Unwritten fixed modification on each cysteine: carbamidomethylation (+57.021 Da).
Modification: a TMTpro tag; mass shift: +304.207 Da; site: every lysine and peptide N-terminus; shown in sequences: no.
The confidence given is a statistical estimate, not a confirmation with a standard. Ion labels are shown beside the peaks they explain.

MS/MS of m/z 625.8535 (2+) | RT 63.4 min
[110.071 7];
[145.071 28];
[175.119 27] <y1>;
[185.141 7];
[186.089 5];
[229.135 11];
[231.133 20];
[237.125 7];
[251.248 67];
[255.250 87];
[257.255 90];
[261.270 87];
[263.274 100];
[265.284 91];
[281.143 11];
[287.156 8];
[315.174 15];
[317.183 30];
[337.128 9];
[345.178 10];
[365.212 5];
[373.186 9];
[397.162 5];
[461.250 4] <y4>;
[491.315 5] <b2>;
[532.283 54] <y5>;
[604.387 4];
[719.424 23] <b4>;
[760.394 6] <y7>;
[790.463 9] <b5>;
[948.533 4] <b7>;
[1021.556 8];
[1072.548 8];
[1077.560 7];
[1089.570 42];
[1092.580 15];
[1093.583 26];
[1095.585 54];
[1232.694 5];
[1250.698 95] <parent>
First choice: SVLDATGQR
ID confidence: probable, 90%
PTMs: only the fixed ones | Molecular formula: C46[13C]7H92N14[15N]2O18 | Error: -2.1 ppm | Bond coverage: 5 of 8 | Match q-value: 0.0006 | Protein: Inactive rhomboid protein (Rhbdf2, A0A8C2QEV3) | Location: 226-234 | Residues whose order the peaks leave open: S1-V2, L3-D4, T6-G7

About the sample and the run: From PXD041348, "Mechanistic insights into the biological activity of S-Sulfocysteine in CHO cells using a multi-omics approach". Organism(s): Cricetulus griseus. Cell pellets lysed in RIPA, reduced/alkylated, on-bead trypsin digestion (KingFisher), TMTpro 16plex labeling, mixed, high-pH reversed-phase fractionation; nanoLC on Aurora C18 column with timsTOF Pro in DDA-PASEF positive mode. Recorded for this sample: run type: fraction series; strain: CHO-K1 GS; material: cells; extract: tryptic peptides, high pH reversed-phase fraction; fraction: fraction 2. Proteolytic enzyme: trypsin. What were the spectra measured on? timsTOF Pro.